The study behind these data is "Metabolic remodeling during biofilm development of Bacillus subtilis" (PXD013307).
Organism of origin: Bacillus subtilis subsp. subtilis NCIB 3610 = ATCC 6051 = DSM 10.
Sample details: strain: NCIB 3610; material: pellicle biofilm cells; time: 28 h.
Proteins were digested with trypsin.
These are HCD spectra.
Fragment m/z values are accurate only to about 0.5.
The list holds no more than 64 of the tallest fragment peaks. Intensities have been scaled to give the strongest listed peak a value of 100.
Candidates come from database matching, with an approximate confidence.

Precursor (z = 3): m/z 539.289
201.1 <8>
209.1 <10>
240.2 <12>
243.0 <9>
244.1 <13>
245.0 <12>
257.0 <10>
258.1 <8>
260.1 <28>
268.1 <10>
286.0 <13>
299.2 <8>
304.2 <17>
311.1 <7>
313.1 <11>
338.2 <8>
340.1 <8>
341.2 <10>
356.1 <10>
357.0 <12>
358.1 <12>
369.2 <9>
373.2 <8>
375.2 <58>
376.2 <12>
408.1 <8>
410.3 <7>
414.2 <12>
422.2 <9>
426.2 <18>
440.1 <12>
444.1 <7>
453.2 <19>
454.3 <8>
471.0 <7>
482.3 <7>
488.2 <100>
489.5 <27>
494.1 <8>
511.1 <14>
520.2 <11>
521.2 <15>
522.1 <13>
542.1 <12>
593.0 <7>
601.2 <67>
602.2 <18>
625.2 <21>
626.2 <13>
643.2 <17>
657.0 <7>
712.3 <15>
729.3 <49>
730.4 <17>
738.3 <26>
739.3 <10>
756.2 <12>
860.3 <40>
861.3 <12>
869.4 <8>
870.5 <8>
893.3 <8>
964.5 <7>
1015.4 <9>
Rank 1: DGLQQTIMQILAER
Match confidence: confident
Theoretical neutral mass: 1614.8399 Da; Bonds covered: 10 of 13; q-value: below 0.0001; Protein match: Putative prophage capsid protein XkdG (xkdG, P54327); Position in protein: 114-127; Neutral mass: 1614.845 Da
Assignments:
201.1 <8> <n/a>
209.1 <10> <n/a>
240.2 <12> <n/a>
243.0 <9> <n/a>
244.1 <13> <n/a>
245.0 <12> <n/a>
257.0 <10> <n/a>
258.1 <8> <n/a>
260.1 <28> <n/a>
268.1 <10> <b3-H2O>
286.0 <13> <b3>
299.2 <8> <n/a>
304.2 <17> <y2>
311.1 <7> <n/a>
313.1 <11> <n/a>
338.2 <8> <n/a>
340.1 <8> <n/a>
341.2 <10> <n/a>
356.1 <10> <n/a>
357.0 <12> <y3-H2O>
358.1 <12> <n/a>
369.2 <9> <n/a>
373.2 <8> <n/a>
375.2 <58> <y3>
376.2 <12> <y3 iso1>
408.1 <8> <n/a>
410.3 <7> <n/a>
414.2 <12> <b4>
422.2 <9> <n/a>
426.2 <18> <n/a>
440.1 <12> <n/a>
444.1 <7> <b8^2>
453.2 <19> <n/a>
454.3 <8> <n/a>
471.0 <7> <n/a>
482.3 <7> <n/a>
488.2 <100> <y4>
489.5 <27> <n/a>
494.1 <8> <n/a>
511.1 <14> <n/a>
520.2 <11> <n/a>
521.2 <15> <n/a>
522.1 <13> <n/a>
542.1 <12> <b5>
593.0 <7> <y10-H2O^2>
601.2 <67> <y5>
602.2 <18> <y5 iso1>
625.2 <21> <b6-H2O>
626.2 <13> <n/a>
643.2 <17> <b6>
657.0 <7> <n/a>
712.3 <15> <y6-NH3 or b13-H2O^2>
729.3 <49> <y6>
730.4 <17> <y6 iso1>
738.3 <26> <b7-H2O>
739.3 <10> <b7-H2O iso1>
756.2 <12> <b7>
860.3 <40> <y7>
861.3 <12> <y7 iso1>
869.4 <8> <b8-H2O>
870.5 <8> <n/a>
893.3 <8> <n/a>
964.5 <7> <n/a>
1015.4 <9> <b9>